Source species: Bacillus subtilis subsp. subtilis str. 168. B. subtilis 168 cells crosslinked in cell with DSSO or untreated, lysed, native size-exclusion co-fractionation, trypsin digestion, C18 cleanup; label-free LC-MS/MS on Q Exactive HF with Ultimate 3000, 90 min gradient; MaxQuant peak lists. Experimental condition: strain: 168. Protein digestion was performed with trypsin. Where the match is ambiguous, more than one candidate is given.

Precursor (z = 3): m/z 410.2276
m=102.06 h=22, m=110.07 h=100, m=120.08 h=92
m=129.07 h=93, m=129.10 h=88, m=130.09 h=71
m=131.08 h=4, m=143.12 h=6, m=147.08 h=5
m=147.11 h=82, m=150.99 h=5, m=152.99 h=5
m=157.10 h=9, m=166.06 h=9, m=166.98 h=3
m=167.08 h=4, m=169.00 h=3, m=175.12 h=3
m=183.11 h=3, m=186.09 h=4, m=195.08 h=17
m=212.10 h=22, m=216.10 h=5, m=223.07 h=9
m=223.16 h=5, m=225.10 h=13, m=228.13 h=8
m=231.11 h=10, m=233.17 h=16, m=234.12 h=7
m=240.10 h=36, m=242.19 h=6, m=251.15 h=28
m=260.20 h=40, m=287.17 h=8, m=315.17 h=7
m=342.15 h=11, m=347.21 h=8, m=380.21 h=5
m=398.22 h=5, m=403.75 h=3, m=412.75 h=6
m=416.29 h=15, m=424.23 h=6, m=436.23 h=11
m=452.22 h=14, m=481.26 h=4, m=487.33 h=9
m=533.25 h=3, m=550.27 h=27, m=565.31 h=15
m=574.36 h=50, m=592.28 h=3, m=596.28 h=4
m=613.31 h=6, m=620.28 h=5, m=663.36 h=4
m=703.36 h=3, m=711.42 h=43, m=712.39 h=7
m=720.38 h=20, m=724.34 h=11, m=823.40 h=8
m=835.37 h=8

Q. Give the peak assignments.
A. 147.11 (y(1) +K), 260.20 (y(2) +L), 416.29 (y(4) +GV), 487.33 (y(5) +A), 574.36 (y(6) +S), 711.42 (y(7) +H), 412.75 (y(8)^2 +L), 129.10 (y(1)-H2O), 130.09 (y(1)-NH3), 242.19 (y(2)-H2O), 347.21 (y(7)-H2O^2), 403.75 (y(8)-H2O^2), 240.10 (b(2)-H2O), 724.34 (b(6)-H2O), 102.06 (a(1)), 129.07 (internal-AG), 157.10 (internal-GV), 216.10 (internal-SAG), 223.16 (internal-LH-CO), 225.10 (internal-HS), 228.13 (internal-AGV), 251.15 (internal-LH), 315.17 (internal-SAGV), 398.22 (internal-FLH), 110.07 (imm H), 120.08 (imm F)

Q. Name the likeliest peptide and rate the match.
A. EQFLHSAGVLK
Confidence: confident, 99%

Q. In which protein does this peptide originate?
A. L-lactate dehydrogenase (ldh, P13714), residues 297 to 307.

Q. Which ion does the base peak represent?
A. For m/z 110.07, the assignment is imm H: the immonium ion of histidine.